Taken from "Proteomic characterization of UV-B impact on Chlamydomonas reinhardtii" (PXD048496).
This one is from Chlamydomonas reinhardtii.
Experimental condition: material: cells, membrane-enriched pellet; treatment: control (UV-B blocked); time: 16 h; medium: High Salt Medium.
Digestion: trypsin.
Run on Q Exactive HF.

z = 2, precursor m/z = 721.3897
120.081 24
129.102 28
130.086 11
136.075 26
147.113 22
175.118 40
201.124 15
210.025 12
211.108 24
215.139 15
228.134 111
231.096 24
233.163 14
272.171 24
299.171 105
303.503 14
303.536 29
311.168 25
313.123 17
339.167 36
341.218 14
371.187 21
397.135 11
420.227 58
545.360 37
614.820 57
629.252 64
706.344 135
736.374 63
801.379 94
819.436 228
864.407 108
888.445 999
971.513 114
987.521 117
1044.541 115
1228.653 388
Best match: VQAVGVPIEEC[+57.0215]LK
Estimated confidence: high, 99%
Chemical formula: C63H108N16O20S
Calculated mass: 1440.7647 Da
Matched intensity: 49%
Cleavages seen: 7 of 12
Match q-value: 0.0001
Observed mass: 1440.765 Da
Stretches of unproven order: V1-Q2, P7-E10, C11-L12
Annotated peaks:
129.102 y1-H2O
130.086 y1-NH3
147.113 y1
211.108 b2-NH3
228.134 b2
299.171 b3
420.227 y3
888.445 y7
987.521 y8
1044.541 y9